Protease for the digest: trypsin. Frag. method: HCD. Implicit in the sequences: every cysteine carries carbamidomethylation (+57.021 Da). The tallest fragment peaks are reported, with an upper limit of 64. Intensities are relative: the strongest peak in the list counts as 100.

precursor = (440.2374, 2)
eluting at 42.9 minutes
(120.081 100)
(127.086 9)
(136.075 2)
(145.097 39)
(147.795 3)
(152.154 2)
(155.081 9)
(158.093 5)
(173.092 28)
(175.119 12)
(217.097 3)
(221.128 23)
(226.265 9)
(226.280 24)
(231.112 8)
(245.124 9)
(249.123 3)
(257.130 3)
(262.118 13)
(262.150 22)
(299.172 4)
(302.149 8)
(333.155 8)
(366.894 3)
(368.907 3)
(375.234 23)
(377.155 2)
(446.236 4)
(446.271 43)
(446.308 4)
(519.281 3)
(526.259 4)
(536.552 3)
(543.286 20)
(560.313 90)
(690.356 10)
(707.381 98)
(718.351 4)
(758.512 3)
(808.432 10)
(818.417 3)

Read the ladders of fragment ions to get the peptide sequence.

Given a precursor m/z of 440.2374 and a charge of 2+, the neutral mass equals 878.460 Da.

The y series goes from the C-terminus, and its starting value is water plus a proton (19.018):
y1 175.119: +156.101 = R
y2 262.150: +87.031 = S
y3 375.234: +113.084 = L/I
y4 446.271: +71.037 = A
y5 560.313: +114.042 = N
y6 707.381: +147.068 = F
y7 808.432: +101.051 = T
Mass difference, last y ion to MH+: 71.04 = A

Sequence matched: ATFNALSR (theoretical mass 878.461 Da). Caveat: nothing in these steps tells L from I.

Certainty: very high
Fragment matches: 120.081 Imm-F; 145.097 a2; 155.081 b2-H2O; 158.093 y1-NH3; 173.092 b2; 175.119 y1; 221.128 TF-CO internal; 231.112 TF-H2O internal; 245.124 y2-NH3; 249.123 TF internal; 262.118 FN internal; 262.150 y2; 299.172 NAL internal; 302.149 b3-H2O; 333.155 FNA internal; 375.234 y3; 446.236 FNAL internal; 446.271 y4; 543.286 y5-NH3; 560.313 y5; 690.356 y6-NH3; 707.381 y6; 808.432 y7